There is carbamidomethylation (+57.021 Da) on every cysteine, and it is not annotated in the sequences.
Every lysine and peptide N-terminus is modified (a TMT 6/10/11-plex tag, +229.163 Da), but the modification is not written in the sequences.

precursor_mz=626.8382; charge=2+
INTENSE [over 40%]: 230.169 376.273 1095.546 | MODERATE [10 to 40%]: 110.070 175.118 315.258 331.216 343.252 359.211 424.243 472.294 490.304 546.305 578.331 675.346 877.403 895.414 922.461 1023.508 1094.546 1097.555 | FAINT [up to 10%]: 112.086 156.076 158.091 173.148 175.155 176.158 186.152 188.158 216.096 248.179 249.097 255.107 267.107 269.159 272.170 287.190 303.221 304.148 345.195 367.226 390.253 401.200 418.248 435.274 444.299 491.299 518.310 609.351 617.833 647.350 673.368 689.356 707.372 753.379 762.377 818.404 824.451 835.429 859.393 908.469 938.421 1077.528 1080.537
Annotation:
376.273  y1 +K
491.299  y2 +D
578.331  y3 +S
707.372  y4 +E
835.429  y5 +Q
922.461  y6 +S
331.216  b1 +T
418.248  b2 +S
546.305  b3 +Q
675.346  b4 +E
762.377  b5 +S
877.403  b6 +D
689.356  y4-H2O
818.404  y5-NH3
859.393  b6-H2O
303.221  a1
390.253  a2
518.310  a3
647.350  a4
617.833  precursor-H2O++
230.169  whole tag
Suggested sequence: TSQESDK
Certainty: confident, 99%
Other possibilities: none close
Precursor mass error: -7.5 ppm
Share of listed intensity explained: 42%
Bonds covered: 6 of 6
Residues the ladder does not order: none

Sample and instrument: The protease used was trypsin. Fragmentation method: HCD.